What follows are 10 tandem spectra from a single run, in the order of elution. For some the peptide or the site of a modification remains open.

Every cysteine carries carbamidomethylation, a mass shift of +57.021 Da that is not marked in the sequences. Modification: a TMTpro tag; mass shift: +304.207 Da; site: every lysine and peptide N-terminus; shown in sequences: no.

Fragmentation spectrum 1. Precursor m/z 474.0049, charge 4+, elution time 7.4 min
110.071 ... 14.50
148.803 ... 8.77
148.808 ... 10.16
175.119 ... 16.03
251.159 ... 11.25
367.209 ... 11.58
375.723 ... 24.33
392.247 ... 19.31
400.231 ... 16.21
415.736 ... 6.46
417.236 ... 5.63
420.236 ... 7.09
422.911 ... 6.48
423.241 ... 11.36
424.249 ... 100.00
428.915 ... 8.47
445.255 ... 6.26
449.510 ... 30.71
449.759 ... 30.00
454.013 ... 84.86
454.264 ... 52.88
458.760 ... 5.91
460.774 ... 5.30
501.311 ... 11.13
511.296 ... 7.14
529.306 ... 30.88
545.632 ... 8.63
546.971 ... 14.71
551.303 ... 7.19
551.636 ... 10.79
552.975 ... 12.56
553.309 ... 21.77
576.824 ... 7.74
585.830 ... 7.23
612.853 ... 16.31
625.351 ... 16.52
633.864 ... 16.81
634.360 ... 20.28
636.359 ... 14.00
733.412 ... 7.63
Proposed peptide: SHPPRS(ph)PPPRPQR (prob. 99%)
PTMs: phosphorylation on S6; Calculated mass: 1891.9855 Da; Bonds covered: 6 of 12
Marked peaks: y_7²⁺ (424.249), b_2 (529.306), prec-H3PO4⁴⁺ (449.510), prec-H3PO4⁴⁺+i (449.759), y_6²⁺ (375.723), y_11-H3PO4²⁺+i (634.360), b_1 (392.247), y_11-H3PO4²⁺ (633.864), y_3 (400.231), y_1 (175.119), H immonium (110.071), y_5-NH3 (636.359), y_6-NH3²⁺ (367.209), a_2 (501.311), y_6-NH3 (733.412), b_2-H2O (511.296), y_7-NH3²⁺ (415.736), y_8-H3PO4²⁺ (458.760)

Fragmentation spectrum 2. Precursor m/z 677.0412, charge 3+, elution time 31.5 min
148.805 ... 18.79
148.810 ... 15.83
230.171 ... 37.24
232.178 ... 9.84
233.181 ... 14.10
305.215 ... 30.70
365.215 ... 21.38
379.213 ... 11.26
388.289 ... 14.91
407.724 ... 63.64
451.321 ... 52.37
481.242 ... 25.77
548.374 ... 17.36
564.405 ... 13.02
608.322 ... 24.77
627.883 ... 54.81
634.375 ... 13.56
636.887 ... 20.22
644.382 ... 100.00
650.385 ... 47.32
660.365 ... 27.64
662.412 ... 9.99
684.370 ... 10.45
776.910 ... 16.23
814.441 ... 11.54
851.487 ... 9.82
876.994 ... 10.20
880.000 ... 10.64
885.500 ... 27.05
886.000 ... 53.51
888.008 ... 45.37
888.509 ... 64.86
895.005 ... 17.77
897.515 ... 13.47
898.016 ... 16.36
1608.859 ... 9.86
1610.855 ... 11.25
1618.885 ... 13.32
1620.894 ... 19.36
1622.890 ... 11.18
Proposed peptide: TSDS(ph)KEEIK (prob. 90%)
PTMs: phosphorylation on S4; Calculated mass: 2028.0962 Da; Bonds covered: 3 of 8
Marked peaks: prec-H3PO4³⁺ (644.382), y_1 (451.321), whole tag (305.215), b_3 (608.322), y_2 (564.405), b_7-H3PO4²⁺ (684.370), y_6-H3PO4²⁺ (662.412)

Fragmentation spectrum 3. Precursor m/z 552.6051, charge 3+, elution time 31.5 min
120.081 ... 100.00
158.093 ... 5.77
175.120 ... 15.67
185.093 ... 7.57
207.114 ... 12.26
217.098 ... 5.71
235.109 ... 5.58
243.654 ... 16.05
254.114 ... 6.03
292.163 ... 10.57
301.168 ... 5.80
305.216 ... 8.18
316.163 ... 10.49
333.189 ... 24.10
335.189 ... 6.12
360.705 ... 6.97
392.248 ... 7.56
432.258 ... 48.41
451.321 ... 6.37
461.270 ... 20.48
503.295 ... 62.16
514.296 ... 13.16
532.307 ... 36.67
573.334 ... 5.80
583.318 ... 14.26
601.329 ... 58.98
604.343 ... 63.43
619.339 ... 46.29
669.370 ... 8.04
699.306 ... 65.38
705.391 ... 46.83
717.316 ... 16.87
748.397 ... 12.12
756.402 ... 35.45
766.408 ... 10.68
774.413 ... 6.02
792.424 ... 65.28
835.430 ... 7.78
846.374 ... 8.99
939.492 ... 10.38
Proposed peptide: SS(ph)ASFSTTAVSAR (prob. 95%)
PTMs: phosphorylation on S2; Calculated mass: 1654.7888 Da; Bonds covered: 9 of 12
Marked peaks: F immonium (120.081), b_4-H2O (699.306), y_8 (792.424), y_6 (604.343), y_5 (503.295), y_4 (432.258), y_7 (705.391), b_4-H3PO4 (619.339), b_3-H3PO4 (532.307), y_3 (333.189), b_2-H3PO4 (461.270), b_4 (717.316), y_1 (175.120), internal SF-CO (207.114), b_5-H3PO4 (766.408), y_3-NH3 (316.163), y_9 (939.492), b_5-H2O (846.374), whole tag (305.216), b_1 (392.248), y_8-H2O (774.413), y_1-NH3 (158.093), internal SF-H2O (217.098), internal SF (235.109)

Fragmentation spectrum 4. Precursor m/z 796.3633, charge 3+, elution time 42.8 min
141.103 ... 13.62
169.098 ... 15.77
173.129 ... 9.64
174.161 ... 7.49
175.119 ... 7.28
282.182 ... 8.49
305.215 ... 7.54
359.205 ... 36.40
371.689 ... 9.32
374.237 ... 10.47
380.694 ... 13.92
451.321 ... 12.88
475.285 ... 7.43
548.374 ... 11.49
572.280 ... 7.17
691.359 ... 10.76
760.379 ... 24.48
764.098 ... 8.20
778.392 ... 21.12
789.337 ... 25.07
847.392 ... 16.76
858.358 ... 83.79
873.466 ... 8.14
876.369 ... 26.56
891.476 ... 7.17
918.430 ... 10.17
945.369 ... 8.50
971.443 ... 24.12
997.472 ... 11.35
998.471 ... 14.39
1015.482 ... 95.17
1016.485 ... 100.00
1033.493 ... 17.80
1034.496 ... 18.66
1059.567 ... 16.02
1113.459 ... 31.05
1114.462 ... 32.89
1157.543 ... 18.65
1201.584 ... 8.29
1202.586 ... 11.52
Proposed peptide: TS(ph)SESIVSVPASSTSGS(ph)PSR (prob. 70%) or TSS(ph)ESIVSVPASSTSGS(ph)PSR (prob. 20%) or T(ph)SSESIVSVPASSTSGS(ph)PSR (prob. 10%)
These differ only in where the modification sits.
Marked peaks, taking the likeliest candidate: y_11-H3PO4+i (1016.485), y_11-H3PO4 (1015.482), b_5-H2O (858.358), y_3 (359.205), y_11+i (1114.462), y_11 (1113.459), b_5 (876.369), b_4 (789.337), b_6-H2O (971.443), b_5-H3PO4 (778.392), b_8-H2O (1157.543), y_9-H3PO4 (847.392), internal PA (169.098), internal PA-CO (141.103), y_13-H3PO4+i (1202.586), b_4-H3PO4 (691.359), y_10-H3PO4 (918.430), y_9 (945.369), y_13-H3PO4 (1201.584), whole tag (305.215), b_2-H3PO4 (475.285), y_1 (175.119), y_6-H3PO4 (572.280), b_6-H3PO4 (891.476)

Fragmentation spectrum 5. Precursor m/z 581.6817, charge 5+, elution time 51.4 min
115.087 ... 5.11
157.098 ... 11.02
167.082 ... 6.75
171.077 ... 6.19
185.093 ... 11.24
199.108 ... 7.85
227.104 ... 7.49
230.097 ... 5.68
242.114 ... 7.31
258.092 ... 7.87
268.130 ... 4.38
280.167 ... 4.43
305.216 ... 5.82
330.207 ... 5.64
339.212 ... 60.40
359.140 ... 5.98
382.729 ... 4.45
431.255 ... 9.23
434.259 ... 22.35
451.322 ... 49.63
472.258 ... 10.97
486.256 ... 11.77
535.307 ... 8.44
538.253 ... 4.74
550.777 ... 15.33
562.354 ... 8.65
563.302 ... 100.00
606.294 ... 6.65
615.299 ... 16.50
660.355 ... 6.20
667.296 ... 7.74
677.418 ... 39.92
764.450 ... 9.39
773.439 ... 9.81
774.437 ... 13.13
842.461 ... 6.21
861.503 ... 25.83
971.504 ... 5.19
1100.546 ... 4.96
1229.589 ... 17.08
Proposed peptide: EEPLS(ph)EEEPCTSTAVPSPEK (prob. 99%)
PTMs: phosphorylation on S5; Calculated mass: 2903.3644 Da; Bonds covered: 8 of 19
Marked peaks: b_2 (563.302), y_3²⁺ (339.212), y_1 (451.322), y_3 (677.418), y_5 (861.503), b_1 (434.259), b_8-H3PO4 (1229.589), internal PS (185.093), internal PS-CO (157.098), b_4 (773.439), y_4 (764.450), y_5²⁺ (431.255), y_2-H2O (562.354), a_2 (535.307), internal PC (258.092), internal EP-CO (199.108), internal EP (227.104), internal PS-H2O (167.082), b_5-H3PO4 (842.461), b_3 (660.355), internal PCT (359.140), whole tag (305.216), internal PC-CO (230.097), y_3-H2O²⁺ (330.207), b_6-H3PO4 (971.504), b_7-H3PO4 (1100.546), y_4²⁺ (382.729)

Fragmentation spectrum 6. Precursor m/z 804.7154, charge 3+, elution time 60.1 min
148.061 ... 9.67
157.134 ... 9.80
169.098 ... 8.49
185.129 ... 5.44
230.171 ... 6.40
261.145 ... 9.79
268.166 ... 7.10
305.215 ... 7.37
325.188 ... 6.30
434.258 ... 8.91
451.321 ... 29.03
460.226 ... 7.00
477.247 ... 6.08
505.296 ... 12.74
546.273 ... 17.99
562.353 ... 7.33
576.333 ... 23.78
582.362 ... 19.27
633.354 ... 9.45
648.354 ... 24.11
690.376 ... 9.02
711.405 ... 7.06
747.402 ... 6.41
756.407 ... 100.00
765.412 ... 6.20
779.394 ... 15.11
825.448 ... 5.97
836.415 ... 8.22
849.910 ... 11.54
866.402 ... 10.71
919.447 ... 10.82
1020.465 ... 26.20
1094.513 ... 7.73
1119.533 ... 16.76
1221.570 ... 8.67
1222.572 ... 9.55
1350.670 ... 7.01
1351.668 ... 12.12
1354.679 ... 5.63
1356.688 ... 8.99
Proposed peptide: EAAGGNDSSGATS(ph)PINPAVALE (prob. 80%)
Marked peaks: b_3 (576.333), b_2 (505.296), b_7 (919.447), y_2 (261.145), y_1 (148.061), b_11+i (1222.572), b_4 (633.354), b_5 (690.376), b_1 (434.258), b_11 (1221.570), whole tag (305.215)

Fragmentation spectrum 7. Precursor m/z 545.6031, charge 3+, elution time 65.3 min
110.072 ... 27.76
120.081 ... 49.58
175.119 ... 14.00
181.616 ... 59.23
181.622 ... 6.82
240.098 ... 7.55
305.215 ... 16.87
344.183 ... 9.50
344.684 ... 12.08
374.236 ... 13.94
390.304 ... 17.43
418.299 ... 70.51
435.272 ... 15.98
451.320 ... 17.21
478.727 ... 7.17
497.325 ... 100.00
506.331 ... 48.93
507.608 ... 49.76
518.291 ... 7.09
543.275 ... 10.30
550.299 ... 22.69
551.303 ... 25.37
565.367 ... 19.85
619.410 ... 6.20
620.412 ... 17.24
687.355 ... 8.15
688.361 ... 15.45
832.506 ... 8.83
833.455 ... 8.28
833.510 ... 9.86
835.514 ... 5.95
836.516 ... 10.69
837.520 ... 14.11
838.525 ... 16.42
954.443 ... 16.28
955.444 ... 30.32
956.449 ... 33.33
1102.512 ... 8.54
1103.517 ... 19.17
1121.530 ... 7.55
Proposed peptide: IFSS(ph)EHDIFR (prob. 70%) or IFS(ph)SEHDIFR (prob. 25%)
These differ only in where the modification sits.
Marked peaks, taking the likeliest candidate: b_1 (418.299), F immonium (120.081), H immonium (110.072), y_4 (550.299), b_2 (565.367), a_1 (390.304), whole tag (305.215), y_3 (435.272), y_1 (175.119), y_5²⁺ (344.183), y_5 (687.355)

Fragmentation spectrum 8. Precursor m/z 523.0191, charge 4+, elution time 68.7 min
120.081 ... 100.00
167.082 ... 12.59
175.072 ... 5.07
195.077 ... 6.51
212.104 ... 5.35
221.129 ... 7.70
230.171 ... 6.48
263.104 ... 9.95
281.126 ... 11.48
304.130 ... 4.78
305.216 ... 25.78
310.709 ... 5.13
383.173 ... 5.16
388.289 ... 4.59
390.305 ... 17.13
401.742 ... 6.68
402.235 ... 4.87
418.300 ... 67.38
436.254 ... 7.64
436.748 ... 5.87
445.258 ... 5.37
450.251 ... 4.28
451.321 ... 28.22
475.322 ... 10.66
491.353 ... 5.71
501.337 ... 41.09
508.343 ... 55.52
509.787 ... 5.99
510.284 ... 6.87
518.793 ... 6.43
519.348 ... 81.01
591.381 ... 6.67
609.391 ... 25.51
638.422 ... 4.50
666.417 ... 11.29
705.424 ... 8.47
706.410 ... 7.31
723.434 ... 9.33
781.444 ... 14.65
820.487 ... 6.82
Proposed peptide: LTFDSSFS(ph)PNTGK (prob. 95%)
PTMs: phosphorylation on S8; Calculated mass: 2088.0426 Da; Bonds covered: 9 of 12
Marked peaks: F immonium (120.081), b_2 (519.348), b_1 (418.300), y_2 (508.343), b_2-H2O (501.337), y_1 (451.321), whole tag (305.216), y_3 (609.391), a_1 (390.305), b_4 (781.444), b_3 (666.417), internal FD (263.104), y_4 (723.434), y_4-H2O (705.424), y_4-NH3 (706.410), y_5 (820.487), y_5-H2O²⁺ (401.742), y_3-H2O (591.381), y_7-H3PO4²⁺ (518.793), a_2 (491.353), y_6-H3PO4²⁺ (445.258), internal PN (212.104), internal SS (175.072), y_5-NH3²⁺ (402.235), a_3 (638.422)

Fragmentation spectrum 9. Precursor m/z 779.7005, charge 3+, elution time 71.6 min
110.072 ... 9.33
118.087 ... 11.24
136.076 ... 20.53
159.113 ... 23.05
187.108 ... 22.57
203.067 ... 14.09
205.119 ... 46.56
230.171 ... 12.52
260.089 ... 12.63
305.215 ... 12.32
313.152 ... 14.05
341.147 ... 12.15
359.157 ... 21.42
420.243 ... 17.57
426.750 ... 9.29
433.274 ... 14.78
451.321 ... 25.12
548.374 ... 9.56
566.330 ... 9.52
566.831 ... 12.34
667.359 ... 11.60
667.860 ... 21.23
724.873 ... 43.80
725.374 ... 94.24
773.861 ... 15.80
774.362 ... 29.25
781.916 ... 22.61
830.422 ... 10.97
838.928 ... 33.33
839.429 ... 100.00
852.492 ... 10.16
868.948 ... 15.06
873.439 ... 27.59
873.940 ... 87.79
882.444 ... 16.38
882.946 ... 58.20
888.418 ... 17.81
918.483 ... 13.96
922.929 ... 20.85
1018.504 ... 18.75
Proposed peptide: DLYRPLS(ph)SDDLDSVGDSV (prob. 90%) or DLYRPLSS(ph)DDLDSVGDSV (prob. 5%)
These differ only in where the modification sits.
PTMs: phosphorylation on S7; Calculated mass: 2336.0746 Da; Bonds covered: 5 of 17
Marked peaks, taking the likeliest candidate: y_2 (205.119), b_10-H3PO4²⁺ (724.873), b_12-H3PO4²⁺ (838.928), b_10²⁺+i (774.362), y_2-H2O (187.108), y_4-H2O (359.157), b_13-NH3²⁺ (922.929), Y immonium (136.076), b_1 (420.243), b_13-H3PO4²⁺ (882.444), b_10²⁺ (773.861), internal GDS (260.089), b_7-H3PO4²⁺+i (566.831), whole tag (305.215), b_9-H3PO4²⁺ (667.359), y_1 (118.087), b_4 (852.492), b_7-H3PO4²⁺ (566.330), b_4²⁺ (426.750)

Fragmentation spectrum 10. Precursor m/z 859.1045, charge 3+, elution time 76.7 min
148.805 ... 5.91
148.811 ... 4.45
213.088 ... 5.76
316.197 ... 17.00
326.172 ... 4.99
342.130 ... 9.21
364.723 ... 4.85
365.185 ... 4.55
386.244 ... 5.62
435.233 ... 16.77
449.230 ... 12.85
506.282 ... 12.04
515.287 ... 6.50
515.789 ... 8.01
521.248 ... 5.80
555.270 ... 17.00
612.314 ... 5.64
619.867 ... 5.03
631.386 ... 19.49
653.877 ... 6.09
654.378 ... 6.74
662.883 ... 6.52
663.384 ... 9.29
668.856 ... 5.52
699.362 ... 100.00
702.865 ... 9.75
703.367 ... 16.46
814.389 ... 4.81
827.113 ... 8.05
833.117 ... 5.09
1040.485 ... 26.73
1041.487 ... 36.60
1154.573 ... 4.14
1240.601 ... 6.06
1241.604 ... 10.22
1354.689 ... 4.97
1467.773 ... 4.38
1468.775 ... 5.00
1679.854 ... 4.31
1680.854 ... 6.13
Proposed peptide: RTS(ph)PAPDILSLPEDPCLGPR (prob. 80%) or RT(ph)SPAPDILSLPEDPCLGPR (prob. 10%)
These differ only in where the modification sits.
Marked peaks, taking the likeliest candidate: y_6 (699.362), y_9 (1040.485), b_3-H3PO4 (631.386), b_3-H3PO4²⁺ (316.197), b_7²⁺ (555.270), b_10-H2O²⁺+i (703.367), b_5²⁺ (449.230), b_7-H3PO4²⁺ (506.282), b_10-H2O²⁺ (702.865), b_10-H3PO4²⁺+i (663.384), internal PED (342.130), b_10-H3PO4²⁺ (662.883), y_11 (1240.601), internal PD (213.088), internal PDI (326.172), b_4-H3PO4²⁺ (364.723), y_7 (814.389), b_3²⁺ (365.185)

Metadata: Source species: Mus musculus. Sample conditions: strain: C57BL/6J; material: substantia nigra; extract: phosphopeptide enrichment (Fe-NTA); method: TMTpro multiplex, Orbitrap LC-MS/MS; mixed conditions: alpha-synuclein monomer or preformed fibril injection, normoxia (21% oxygen) or hypoxia (11% oxygen). Cleavage enzyme: trypsin. The fragments were produced by HCD.